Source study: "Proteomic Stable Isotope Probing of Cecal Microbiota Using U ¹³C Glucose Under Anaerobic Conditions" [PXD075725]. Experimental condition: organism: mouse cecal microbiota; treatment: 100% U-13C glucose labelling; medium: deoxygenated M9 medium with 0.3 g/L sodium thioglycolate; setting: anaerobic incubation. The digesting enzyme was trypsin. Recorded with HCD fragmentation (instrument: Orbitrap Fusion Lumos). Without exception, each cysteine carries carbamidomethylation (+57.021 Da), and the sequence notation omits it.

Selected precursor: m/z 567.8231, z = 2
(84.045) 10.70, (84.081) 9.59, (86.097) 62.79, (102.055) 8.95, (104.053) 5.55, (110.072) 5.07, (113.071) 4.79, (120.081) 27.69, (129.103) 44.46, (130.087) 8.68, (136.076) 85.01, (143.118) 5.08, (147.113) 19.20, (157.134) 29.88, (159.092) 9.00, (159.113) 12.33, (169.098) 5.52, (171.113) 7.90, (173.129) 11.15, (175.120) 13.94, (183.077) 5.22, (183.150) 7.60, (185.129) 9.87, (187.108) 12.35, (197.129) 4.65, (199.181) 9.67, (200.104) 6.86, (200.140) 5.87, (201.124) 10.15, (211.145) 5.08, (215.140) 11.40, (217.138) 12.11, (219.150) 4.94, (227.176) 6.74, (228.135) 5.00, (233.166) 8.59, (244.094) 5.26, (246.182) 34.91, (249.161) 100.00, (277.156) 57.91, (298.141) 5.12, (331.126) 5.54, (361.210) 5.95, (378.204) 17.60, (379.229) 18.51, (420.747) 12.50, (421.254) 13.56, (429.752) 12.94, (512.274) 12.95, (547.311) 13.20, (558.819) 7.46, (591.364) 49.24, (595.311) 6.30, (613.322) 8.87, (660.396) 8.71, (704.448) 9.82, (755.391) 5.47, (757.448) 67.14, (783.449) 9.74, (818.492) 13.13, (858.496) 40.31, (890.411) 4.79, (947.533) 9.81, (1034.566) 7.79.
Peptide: YLTPLSVDVK
Conf.: 99%
Alternatives: -
Modified residues: none
Monoisotopic mass: 1133.6332 Da
Matched intensity: 64%
Interpreted peaks: a_2 249.161; imm. Y 136.076; y_7 757.448; imm. L/I 86.097; b_2 277.156; y_1-H2O 129.103; y_8 858.496; y_2 246.182; y_1 147.113; y_7^2+ 379.229; b_3 378.204; y_5 547.311; internal-PLSVD 512.274; y_8^2+ 429.752; y_8-H2O^2+ 420.747; internal-LT 215.140; internal-LS-CO 173.129; internal-LS 201.124; imm. K-NH3 84.081; y_6 660.396; y_1-NH3 130.087; internal-PL-CO 183.150; precursor-H2O^2+ 558.819; y_3 361.210; internal-PL 211.145; internal-LT-H2O 197.129
Probably co-isolated: VSENIGIFVR (2+, m/z 567.32): y_1 175.120; b_2 187.108; y_3 421.254; y_5 591.364; y_6 704.448; y_7 818.492; y_8 947.533; y_9 1034.566